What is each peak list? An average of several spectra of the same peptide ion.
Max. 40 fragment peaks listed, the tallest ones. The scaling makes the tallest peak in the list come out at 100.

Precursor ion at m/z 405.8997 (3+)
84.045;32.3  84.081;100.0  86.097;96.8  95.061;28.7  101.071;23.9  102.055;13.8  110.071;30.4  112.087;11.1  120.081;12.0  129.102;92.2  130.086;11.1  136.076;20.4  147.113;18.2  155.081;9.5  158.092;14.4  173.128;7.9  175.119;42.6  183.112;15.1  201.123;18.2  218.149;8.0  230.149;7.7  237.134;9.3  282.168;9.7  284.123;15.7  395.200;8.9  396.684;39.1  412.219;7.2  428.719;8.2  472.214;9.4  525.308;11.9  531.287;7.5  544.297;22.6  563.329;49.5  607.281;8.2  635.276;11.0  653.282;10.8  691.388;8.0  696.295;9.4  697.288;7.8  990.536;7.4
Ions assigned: 84.045 imm E-H2O, 84.081 imm K-NH3, 86.097 imm L/I, 101.071 imm Q, 102.055 imm E, 112.087 imm R-NH3, 136.076 imm Y, 158.092 y1-NH3+, 175.119 y1+, 282.168 y4++, 284.123 int. PGE, 412.219 b4+, 544.297 y9++, 563.329 y4+, 691.388 y5+, 990.536 y8+
Putative peptide: KPGEIQPYKR - 0.99
Modifications: none; Calculated monoisotopic mass: 1214.6772 Da; Share of listed intensity explained: 54%; Backbone bonds with an ion: 6 of 9; Protein match: Lipid A biosynthesis myristoyltransferase (lpxM, P24205); Position in protein: 307-316; Residues the ladder does not order: G3-E4, P7-K9

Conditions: Biological source: Escherichia coli. Fragmentation was carried out by HCD.